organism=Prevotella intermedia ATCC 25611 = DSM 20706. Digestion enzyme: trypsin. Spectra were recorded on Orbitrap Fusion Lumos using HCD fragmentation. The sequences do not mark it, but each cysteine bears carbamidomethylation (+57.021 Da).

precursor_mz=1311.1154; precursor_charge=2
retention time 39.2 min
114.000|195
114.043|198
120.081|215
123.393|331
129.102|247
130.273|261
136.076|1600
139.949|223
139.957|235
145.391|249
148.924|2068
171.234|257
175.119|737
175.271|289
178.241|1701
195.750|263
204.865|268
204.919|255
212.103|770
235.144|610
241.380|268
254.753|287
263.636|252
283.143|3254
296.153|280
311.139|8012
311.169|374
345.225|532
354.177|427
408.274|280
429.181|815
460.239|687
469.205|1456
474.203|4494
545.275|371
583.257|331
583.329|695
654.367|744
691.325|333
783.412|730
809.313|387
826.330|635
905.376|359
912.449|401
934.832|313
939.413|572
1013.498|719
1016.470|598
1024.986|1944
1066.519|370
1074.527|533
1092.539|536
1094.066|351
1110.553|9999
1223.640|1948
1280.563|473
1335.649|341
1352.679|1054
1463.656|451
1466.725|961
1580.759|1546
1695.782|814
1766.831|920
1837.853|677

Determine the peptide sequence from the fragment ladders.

A precursor at m/z 1311.1154 with charge 2+ means a neutral mass of 2620.216 Da.

From a start of water plus a proton (19.018), the y ions read from the C-terminal end:
y1 175.119: +156.101 = R
y3 345.225: +170.106 = a gap that may be A + V, or G + L/I (this step gives no order)
y5 583.329: +238.104 = a gap that may be H + T (this step gives no order)
y6 654.367: +71.038 = A
y7 783.412: +129.045 = E
y8 912.449: +129.037 = E
y9 1013.498: +101.049 = T
y10 1110.553: +97.055 = P
y11 1223.640: +113.087 = L/I
y12 1352.679: +129.039 = E
y13 1466.725: +114.046 = N
y14 1580.759: +114.034 = N
y15 1695.782: +115.023 = D
y16 1766.831: +71.049 = A
y17 1837.853: +71.022 = A
Remainder from the last y ion to MH+: 783.37 = residues not identified by this step

b ions: N-terminus first, starting mass one proton (1.007):
b2 311.139: +310.132 = a gap that may be F + Y (this step gives no order)
b3 474.203: +163.064 = Y

From b 474.203, y 1837.853 and the neutral mass: 310.17 = residues not identified by this step

Result: {310.132}Y{310.17}AADNNELPTEEA{238.104}{170.106}R, incomplete where a mass is shown. I and L are not distinguished.

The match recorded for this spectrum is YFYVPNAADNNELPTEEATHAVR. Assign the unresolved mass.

YF accounts for the 310.132 gap (calc. 310.132).
VPN accounts for the 310.17 gap (calc. 310.164).
TH accounts for the 238.104 gap (calc. 238.107).
AV accounts for the 170.106 gap (calc. 170.106).
Calculated mass 2620.219 Da; observed 2620.216 Da.

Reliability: almost certain
Fragment ions: y(10) 1110.553 | b(2) 311.139 | b(3) 474.203 | a(2) 283.143 | y(11) 1223.640 | y(19)++ 1024.986 | Y immonium 136.076 | y(14) 1580.759 | int PNAAD 469.205 | y(12) 1352.679 | y(13) 1466.725 | y(16) 1766.831 | y(15) 1695.782 | int PN 212.103 | y(6) 654.367 | y(1) 175.119 | y(7) 783.412 | y(9) 1013.498 | y(5) 583.329 | y(17) 1837.853 | y(19)-NH3++ 1016.470 | y(10)-H2O 1092.539 | y(20)++ 1074.527 | y(3) 345.225 | int PNAA 354.177 | y(8) 912.449 | int VPN 311.169 | y(12)-NH3 1335.649 | F immonium 120.081